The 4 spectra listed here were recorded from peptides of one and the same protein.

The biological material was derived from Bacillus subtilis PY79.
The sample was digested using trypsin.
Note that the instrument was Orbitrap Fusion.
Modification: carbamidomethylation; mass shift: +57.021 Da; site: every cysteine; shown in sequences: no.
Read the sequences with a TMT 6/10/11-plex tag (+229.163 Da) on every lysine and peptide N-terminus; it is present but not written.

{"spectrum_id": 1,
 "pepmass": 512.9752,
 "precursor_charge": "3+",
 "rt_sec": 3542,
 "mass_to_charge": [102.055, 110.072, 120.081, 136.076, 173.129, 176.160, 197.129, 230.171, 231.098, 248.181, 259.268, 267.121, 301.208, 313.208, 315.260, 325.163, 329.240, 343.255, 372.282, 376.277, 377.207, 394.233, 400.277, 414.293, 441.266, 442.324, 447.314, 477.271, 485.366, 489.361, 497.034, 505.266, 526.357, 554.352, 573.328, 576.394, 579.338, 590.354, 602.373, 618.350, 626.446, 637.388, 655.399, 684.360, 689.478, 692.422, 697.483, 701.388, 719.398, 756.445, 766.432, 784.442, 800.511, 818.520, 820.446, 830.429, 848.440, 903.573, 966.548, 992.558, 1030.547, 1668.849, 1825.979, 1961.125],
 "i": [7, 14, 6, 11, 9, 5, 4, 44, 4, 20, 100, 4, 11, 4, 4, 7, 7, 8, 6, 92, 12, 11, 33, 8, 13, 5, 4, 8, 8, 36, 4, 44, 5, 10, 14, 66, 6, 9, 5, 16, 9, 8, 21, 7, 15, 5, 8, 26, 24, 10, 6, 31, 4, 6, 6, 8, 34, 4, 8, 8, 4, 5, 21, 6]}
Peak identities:
mz,ion
376.277,y(1) +K
489.361,y(2) +I
576.394,y(3) +S
689.478,y(4) +L
818.520,y(5) +E
377.207,b(1) +M(+15.99)
505.266,b(2) +Q
618.350,b(3) +L
719.398,b(4) +T
848.440,b(5) +E
800.511,y(5)-H2O
441.266,b(2)-CH4SO
554.352,b(3)-CH4SO
655.399,b(4)-CH4SO
701.388,b(4)-H2O
784.442,b(5)-CH4SO
830.429,b(5)-H2O
1030.547,b(7)-H2O
477.271,a(2)
590.354,a(3)
820.446,a(5)
231.098,internal-TE
102.055,immonium E
230.171,whole tag
ID: M(+15.99)QLTELSIK
Confidence: very strong

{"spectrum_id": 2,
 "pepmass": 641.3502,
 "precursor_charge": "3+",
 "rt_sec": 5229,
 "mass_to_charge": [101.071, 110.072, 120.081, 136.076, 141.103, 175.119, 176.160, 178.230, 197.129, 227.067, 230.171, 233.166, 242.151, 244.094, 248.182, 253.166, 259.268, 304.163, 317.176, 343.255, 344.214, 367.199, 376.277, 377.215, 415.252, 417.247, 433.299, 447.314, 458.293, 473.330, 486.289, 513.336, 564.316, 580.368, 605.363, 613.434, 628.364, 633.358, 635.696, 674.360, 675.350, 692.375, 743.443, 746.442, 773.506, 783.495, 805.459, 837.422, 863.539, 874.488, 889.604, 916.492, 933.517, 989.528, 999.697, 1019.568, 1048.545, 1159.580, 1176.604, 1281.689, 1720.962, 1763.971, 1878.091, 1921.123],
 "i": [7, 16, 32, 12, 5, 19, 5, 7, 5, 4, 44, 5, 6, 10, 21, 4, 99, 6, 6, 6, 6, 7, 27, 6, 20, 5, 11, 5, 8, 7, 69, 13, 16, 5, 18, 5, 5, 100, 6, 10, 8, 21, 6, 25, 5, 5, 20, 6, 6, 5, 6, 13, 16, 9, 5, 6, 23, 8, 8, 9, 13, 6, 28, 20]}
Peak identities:
mz,ion
175.119,y(1) +R
304.163,y(2) +E
417.247,y(3) +L
564.316,y(4) +F
692.375,y(5) +Q
805.459,y(6) +L
933.517,y(7) +Q
1048.545,y(8) +D
1176.604,y(9) +Q
344.214,b(1) +N
415.252,b(2) +A
486.289,b(3) +A
633.358,b(4) +F
746.442,b(5) +I
989.528,b(7) +QD
674.360,y(5)-H2O
675.350,y(5)-NH3
916.492,y(7)-NH3
1159.580,y(9)-NH3
458.293,a(3)
605.363,a(4)
242.151,internal-IQ
244.094,internal-QD
101.071,immonium Q
120.081,immonium F
230.171,whole tag
ID: NAAFIQDQLQFLER
Confidence: very strong

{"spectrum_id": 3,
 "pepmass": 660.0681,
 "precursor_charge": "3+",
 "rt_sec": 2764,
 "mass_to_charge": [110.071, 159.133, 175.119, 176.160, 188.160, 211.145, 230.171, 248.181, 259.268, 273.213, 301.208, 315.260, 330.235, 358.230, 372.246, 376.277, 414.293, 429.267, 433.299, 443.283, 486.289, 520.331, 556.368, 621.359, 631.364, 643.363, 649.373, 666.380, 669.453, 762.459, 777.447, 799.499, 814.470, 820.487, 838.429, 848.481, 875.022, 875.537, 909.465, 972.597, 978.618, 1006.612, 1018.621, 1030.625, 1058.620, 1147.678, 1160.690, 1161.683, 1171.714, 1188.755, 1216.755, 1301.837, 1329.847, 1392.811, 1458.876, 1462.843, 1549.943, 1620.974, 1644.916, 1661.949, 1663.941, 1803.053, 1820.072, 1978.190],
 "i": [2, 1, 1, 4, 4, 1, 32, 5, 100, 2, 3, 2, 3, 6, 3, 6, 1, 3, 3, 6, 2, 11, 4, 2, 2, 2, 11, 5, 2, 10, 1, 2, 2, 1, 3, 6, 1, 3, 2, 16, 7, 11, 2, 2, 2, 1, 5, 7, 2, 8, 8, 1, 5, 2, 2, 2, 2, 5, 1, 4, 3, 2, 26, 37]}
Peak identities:
mz,ion
376.277,y(1) +K
433.299,y(2) +G
520.331,y(3) +S
649.373,y(4) +E
762.459,y(5) +I
875.537,y(6) +I
972.597,y(7) +P
1549.943,y(10) +GYK
1620.974,y(11) +A
358.230,b(1) +Q
429.267,b(2) +A
486.289,b(3) +G
1006.612,b(5) +YK
1216.755,b(7) +PI
1458.876,b(9) +IE
631.364,y(4)-H2O
330.235,a(1)
978.618,a(5)
1188.755,a(7)
1978.190,parent
230.171,whole tag
ID: QAGYKPIIESGK
Confidence: very strong

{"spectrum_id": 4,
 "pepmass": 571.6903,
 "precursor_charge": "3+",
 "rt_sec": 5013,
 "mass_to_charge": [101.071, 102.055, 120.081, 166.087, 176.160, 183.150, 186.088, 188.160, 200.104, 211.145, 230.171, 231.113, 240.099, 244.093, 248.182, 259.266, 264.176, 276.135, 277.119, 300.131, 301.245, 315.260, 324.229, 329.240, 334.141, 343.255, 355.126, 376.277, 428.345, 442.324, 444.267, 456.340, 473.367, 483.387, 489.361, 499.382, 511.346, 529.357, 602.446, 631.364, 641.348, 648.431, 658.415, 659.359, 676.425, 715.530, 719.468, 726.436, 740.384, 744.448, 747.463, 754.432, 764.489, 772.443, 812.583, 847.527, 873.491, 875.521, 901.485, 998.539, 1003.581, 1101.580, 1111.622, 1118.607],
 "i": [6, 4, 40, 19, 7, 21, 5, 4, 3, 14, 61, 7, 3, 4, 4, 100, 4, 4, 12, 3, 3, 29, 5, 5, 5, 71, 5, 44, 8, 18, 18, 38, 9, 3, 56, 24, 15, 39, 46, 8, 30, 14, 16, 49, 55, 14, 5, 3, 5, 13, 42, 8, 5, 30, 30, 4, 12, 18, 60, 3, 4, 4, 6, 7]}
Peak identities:
mz,ion
376.277,y(1) +K
489.361,y(2) +L
602.446,y(3) +L
715.530,y(4) +L
812.583,y(5) +P
329.240,b(1) +V
444.267,b(2) +D
659.359,b(4) +QS
772.443,b(5) +L
901.485,b(6) +E
998.539,b(7) +P
1111.622,b(8) +L
641.348,b(4)-H2O
754.432,b(5)-H2O
301.245,a(1)
631.364,a(4)
744.448,a(5)
873.491,a(6)
324.229,internal-PLL
101.071,immonium Q
102.055,immonium E
230.171,whole tag
ID: VDQSLEPLLLK
Confidence: very strong

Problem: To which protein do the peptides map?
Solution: Putative cysteine ligase BshC (bshC, P55342).

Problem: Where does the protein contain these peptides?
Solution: MQLTELSIK (1-9), QAGYKPIIESGK (268-279), VDQSLEPLLLK (447-457), NAAFIQDQLQFLER (458-471).

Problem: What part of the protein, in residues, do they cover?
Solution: Covered residues: 46/539 (9%).